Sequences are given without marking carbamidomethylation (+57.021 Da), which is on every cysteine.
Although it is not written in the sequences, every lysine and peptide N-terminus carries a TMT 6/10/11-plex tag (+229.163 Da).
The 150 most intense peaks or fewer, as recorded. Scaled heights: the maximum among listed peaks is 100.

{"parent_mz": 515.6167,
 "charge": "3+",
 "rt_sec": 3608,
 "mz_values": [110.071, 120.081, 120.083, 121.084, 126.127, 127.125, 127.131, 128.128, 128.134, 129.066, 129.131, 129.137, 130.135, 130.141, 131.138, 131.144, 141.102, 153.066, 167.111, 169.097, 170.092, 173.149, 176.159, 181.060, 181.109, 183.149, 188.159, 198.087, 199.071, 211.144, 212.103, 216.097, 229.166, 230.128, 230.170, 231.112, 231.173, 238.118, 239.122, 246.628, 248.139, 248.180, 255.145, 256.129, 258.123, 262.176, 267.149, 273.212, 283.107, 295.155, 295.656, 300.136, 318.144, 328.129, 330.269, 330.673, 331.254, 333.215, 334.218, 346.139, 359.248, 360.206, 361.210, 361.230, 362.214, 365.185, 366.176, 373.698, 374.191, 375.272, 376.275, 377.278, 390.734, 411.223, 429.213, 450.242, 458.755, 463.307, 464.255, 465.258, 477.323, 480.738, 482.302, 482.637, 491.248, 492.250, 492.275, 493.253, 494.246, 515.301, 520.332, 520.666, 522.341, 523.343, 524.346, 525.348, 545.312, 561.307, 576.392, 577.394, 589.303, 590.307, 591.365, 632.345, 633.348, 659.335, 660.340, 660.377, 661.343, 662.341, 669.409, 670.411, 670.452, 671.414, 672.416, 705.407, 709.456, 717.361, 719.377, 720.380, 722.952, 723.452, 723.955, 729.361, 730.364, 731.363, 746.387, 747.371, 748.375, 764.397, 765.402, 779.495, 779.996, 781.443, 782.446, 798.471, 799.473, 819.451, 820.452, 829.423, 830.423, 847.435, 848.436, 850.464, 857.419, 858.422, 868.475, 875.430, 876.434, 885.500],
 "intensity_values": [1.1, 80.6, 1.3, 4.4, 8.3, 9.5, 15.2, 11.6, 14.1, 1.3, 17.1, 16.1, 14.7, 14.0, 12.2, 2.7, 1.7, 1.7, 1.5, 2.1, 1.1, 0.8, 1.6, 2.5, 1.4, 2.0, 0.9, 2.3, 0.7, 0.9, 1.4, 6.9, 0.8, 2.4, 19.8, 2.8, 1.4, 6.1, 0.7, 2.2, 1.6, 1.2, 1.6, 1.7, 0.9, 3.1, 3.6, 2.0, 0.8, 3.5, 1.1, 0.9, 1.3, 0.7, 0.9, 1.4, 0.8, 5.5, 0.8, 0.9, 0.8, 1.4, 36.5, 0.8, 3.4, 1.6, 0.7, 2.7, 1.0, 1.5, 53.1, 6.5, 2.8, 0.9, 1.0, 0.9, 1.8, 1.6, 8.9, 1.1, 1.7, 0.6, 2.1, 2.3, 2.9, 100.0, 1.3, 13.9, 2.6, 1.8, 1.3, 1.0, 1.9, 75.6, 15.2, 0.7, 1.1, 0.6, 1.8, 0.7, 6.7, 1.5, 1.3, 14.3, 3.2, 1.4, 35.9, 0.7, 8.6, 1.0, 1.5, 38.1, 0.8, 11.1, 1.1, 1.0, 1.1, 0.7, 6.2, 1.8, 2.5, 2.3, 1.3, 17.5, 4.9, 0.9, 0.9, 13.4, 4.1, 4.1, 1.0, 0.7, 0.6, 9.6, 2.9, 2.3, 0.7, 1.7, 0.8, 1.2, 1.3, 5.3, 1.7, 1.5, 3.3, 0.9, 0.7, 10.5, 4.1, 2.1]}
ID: MMPASQFFK (99%)
Modified residues: only the fixed ones; Theoretical neutral mass: 1543.8297 Da; Intensity explained: 87%; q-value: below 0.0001; Protein's organism: Mus musculus; Stretches of unproven order: none
What each peak is: 376.28 -> y1+, 523.34 -> y2+, 262.18 -> y2++, 670.41 -> y3+, 798.47 -> y4+, 885.50 -> y5+, 361.21 -> b1+, 492.25 -> b2+, 589.30 -> b3+, 660.34 -> b4+, 747.37 -> b5+, 875.43 -> b6+, 359.25 -> y1-NH3+, 781.44 -> y4-NH3+, 868.48 -> y5-NH3+, 729.36 -> b5-H2O+, 857.42 -> b6-H2O+, 333.22 -> a1+, 464.26 -> a2+, 561.31 -> a3+, 632.35 -> a4+, 719.38 -> a5+, 847.44 -> a6+, 141.10 -> internal-PA-CO, 169.10 -> internal-PA, 198.09 -> internal-SQ-H2O, 216.10 -> internal-SQ, 238.12 -> internal-PAS-H2O, 256.13 -> internal-PAS, 300.14 -> internal-MPA, 120.08 -> immonium F, 230.17 -> tag ion, 126.13 -> tag reporter, 127.13 -> tag reporter, 127.13 -> tag reporter, 128.13 -> tag reporter, 128.13 -> tag reporter, 129.13 -> tag reporter, 129.14 -> tag reporter, 130.14 -> tag reporter, 130.14 -> tag reporter, 131.14 -> tag reporter, 131.14 -> tag reporter, 121.08 -> immonium F M+1, 231.17 -> tag ion M+1, 239.12 -> internal-PAS-H2O M+1, 334.22 -> a1+ M+1, 362.21 -> b1+ M+1, 377.28 -> y1+ M+1, 465.26 -> a2+ M+1, 493.25 -> b2+ M+1, 524.35 -> y2+ M+1, 525.35 -> y2+ M+2, 590.31 -> b3+ M+1, 633.35 -> a4+ M+1, 661.34 -> b4+ M+1, 662.34 -> b4+ M+2, 671.41 -> y3+ M+1, 672.42 -> y3+ M+2, 720.38 -> a5+ M+1, 730.36 -> b5-H2O+ M+1, 731.36 -> b5-H2O+ M+2, 748.38 -> b5+ M+1, 782.45 -> y4-NH3+ M+1, 799.47 -> y4+ M+1, 848.44 -> a6+ M+1, 858.42 -> b6-H2O+ M+1, 876.43 -> b6+ M+1

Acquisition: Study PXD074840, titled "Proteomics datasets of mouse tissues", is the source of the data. The analysed material came from Mus musculus. Recorded for this sample: strain: C57BL/6N; sex: male and female mixed in TMT set. Protein cleavage by trypsin. The instrument in this experiment was Orbitrap Exploris 240; ions were fragmented by HCD.